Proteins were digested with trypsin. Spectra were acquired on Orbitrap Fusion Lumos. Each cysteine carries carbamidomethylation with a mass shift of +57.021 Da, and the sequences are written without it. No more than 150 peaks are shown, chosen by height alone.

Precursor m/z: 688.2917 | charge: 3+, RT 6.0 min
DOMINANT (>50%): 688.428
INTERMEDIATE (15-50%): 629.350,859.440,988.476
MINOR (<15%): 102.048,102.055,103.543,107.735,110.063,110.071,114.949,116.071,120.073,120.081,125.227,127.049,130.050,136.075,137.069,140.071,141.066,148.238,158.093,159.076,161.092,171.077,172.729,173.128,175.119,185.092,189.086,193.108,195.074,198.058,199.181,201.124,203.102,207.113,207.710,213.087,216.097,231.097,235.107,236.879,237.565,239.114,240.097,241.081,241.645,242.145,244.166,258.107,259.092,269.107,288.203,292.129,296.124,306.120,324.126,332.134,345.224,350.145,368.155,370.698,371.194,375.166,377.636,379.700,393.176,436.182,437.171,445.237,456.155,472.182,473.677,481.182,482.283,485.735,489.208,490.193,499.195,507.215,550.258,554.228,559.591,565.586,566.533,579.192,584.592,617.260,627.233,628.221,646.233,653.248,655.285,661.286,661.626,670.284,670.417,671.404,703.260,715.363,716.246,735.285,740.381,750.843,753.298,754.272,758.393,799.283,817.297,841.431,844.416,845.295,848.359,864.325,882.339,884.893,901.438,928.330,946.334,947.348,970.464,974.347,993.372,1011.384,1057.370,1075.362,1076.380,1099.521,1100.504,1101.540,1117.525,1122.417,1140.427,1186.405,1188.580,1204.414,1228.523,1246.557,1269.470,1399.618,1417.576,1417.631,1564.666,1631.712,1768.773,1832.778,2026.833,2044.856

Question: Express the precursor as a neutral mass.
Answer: 2061.853 Da [(m/z − 1.00728) × 3].

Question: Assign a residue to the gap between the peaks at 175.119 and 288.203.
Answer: gap=113.084; residue=leucine or isoleucine (L/I); residue mass=113.084

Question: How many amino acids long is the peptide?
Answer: Residues: 17.

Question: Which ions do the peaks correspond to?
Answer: y1 +R = 175.119 | y2 +L = 288.203 | y3 +G = 345.224 | y4 +H = 482.283 | y4^2 = 241.645 | y5 +F = 629.350 | y6 +E = 758.393 | y6^2 = 379.700 | y7 +T = 859.440 | y8 +E = 988.476 | y9 +E = 1117.525 | y10 +E = 1246.557 | y12 +GN = 1417.631 | y13 +M(ox) = 1564.666 | y14^2 +M = 848.359 | y15 +H = 1832.778 | b2 +ET = 231.097 | b3 +H = 368.155 | b4 +M = 499.195 | b5 +M(ox) = 646.233 | b6 +G = 703.260 | b7 +N = 817.297 | b8 +E = 946.334 | b8^2 = 473.677 | b10 +EE = 1204.414 | y1-NH3 = 158.093 | y6-H2O = 740.381 | y6-H2O^2 = 370.698 | y7-H2O = 841.431 | y8-H2O = 970.464 | y8-H2O^2 = 485.735 | y9-H2O = 1099.521 | y9-NH3 = 1100.504 | y9-H2O^2 = 550.258 | y12-H2O = 1399.618 | y14-CH4SO = 1631.712 | y15-CH4SO = 1768.773 | b2-H2O = 213.087 | b3-H2O = 350.145 | b4-H2O = 481.182 | b5-H2O = 628.221 | b7-CH4SO = 753.298 | b7-H2O = 799.283 | b8-CH4SO = 882.339 | b8-H2O = 928.330 | b9-CH4SO = 1011.384 | b9-H2O = 1057.370 | b10-CH4SO = 1140.427 | b10-H2O = 1186.405 | a1 = 102.055 | a2 = 203.102 | internal TH = 239.114 | internal EE-H2O = 241.081 | internal EE = 259.092 | internal HM = 269.107 | imm H = 110.071 | imm F = 120.081 | y4^2 iso1 = 242.145

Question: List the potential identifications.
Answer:
1. ETHMM(ox)GNEEETEFHGLR: 99%

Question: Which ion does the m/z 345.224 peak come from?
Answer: m/z 345.224 is due to y3, that is, the last 3 residues (GLR), charge 1+.